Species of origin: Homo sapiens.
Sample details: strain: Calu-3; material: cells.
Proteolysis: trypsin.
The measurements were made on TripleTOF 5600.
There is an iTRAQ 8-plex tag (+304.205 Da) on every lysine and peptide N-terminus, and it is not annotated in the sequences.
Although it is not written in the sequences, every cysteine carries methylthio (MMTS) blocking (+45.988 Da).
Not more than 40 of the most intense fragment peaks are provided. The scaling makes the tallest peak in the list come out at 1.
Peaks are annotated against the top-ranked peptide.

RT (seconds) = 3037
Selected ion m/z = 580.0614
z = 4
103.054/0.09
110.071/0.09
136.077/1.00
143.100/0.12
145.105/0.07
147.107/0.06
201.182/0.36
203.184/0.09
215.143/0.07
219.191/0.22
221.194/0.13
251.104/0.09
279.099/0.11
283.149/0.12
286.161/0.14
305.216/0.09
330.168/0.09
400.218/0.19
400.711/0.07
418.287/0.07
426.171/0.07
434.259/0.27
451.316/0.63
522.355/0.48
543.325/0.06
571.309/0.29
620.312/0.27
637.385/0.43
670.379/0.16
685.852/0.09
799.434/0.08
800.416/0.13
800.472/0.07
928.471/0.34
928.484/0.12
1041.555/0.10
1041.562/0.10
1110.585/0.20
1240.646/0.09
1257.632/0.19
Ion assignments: y1 +K 451.316 | y2 +A 522.355 | y3 +D 637.385 | b1 +E 434.259 | b2 +H 571.309 | b2++ 286.161 | b3 +V 670.379 | b4 +E 799.434 | b4++ 400.218 | b5 +E 928.471 | b6 +I 1041.555 | b8 +SE 1257.632 | b9++ +L 685.852 | b7-H2O 1110.585 | b8-H2O++ 620.312 | a2 543.325 | internal-YD-CO 251.104 | internal-YD 279.099 | internal-EIS 330.168 | internal-FYD 426.171 | immonium H 110.071 | immonium Y 136.077 | cleaved tag 305.216
Suggested sequence: EHVEEISELFYDAK 0.99
Elemental formula: C91[13C]14H161N23[15N]2O33 | Error: +2.8 ppm | Backbone bonds with an ion: 11 of 13 | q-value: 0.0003 | Protein: RuvB-like 1 (RUVBL1, Q9Y265) | Position in protein: 428-441